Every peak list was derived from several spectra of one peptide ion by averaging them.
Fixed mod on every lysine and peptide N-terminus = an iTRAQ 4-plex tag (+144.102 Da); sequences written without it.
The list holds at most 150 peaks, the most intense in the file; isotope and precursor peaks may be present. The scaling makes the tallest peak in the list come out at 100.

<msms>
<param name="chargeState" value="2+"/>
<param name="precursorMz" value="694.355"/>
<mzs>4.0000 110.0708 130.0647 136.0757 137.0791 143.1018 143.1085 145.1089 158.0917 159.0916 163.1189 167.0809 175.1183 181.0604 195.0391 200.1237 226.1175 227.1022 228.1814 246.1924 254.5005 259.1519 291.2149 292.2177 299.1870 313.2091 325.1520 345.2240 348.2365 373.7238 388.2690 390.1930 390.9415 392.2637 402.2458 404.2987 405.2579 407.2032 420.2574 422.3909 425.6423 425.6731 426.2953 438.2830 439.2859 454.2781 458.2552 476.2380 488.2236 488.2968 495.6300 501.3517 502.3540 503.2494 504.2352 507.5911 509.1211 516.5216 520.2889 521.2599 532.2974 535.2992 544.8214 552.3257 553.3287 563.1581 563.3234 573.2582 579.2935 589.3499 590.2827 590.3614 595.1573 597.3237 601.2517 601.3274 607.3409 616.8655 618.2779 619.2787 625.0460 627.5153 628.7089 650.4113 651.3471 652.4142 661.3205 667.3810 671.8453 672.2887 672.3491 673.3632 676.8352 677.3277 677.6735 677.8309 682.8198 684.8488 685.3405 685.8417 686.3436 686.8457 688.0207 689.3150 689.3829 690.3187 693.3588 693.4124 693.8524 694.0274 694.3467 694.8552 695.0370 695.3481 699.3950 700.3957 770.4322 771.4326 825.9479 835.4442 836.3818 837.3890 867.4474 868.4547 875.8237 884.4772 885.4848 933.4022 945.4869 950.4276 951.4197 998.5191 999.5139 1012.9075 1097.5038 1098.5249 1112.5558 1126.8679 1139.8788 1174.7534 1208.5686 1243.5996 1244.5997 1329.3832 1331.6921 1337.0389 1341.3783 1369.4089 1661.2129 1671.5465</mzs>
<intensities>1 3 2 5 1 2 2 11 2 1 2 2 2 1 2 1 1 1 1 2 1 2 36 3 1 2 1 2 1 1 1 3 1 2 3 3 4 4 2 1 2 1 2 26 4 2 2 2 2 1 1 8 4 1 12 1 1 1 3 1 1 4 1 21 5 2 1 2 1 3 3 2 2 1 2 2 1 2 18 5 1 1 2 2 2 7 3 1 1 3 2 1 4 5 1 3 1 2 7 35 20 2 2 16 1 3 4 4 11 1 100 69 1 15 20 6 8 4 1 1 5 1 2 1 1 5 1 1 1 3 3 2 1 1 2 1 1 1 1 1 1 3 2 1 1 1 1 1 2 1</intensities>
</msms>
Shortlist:
* MNNNAFNFK, near certain, 99%
Modifications: only the fixed ones
Calculated monoisotopic mass: 1386.6958 Da
Backbone bonds with an ion: 8 of 8
Residues the ladder does not order: none
Ion assignments: 145.1089 is whole tag, 291.2149 is y(1)+, 292.2177 is y(1)+ M+1, 390.1930 is b(2)+, 438.2830 is y(2)+, 439.2859 is y(2)+ M+1, 476.2380 is a(3)+, 504.2352 is b(3)+, 535.2992 is y(3)-NH3+, 552.3257 is y(3)+, 553.3287 is y(3)+ M+1, 590.2827 is a(4)+, 601.2517 is b(4)-NH3+, 618.2779 is b(4)+, 619.2787 is b(4)+ M+1, 661.3205 is a(5)+, 672.2887 is b(5)-NH3+, 685.8417 is precursor-NH3++, 686.3436 is precursor-NH3++ M+1, 686.8457 is precursor-NH3++ M+2, 689.3150 is b(5)+, 690.3187 is b(5)+ M+1, 694.3467 is precursor++, 694.8552 is precursor++ M+1, 695.3481 is precursor++ M+2, 699.3950 is y(4)+, 700.3957 is y(4)+ M+1, 770.4322 is y(5)+, 771.4326 is y(5)+ M+1, 836.3818 is b(6)+, 837.3890 is b(6)+ M+1, 867.4474 is y(6)-NH3+, 868.4547 is y(6)-NH3+ M+1, 884.4772 is y(6)+, 885.4848 is y(6)+ M+1, 933.4022 is b(7)-NH3+, 950.4276 is b(7)+, 951.4197 is b(7)+ M+1, 998.5191 is y(7)+, 999.5139 is y(7)+ M+1, 1097.5038 is b(8)+, 1098.5249 is b(8)+ M+1, 1112.5558 is y(8)+

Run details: The sample originates from Plasmodium falciparum. Fragmentation was carried out by HCD.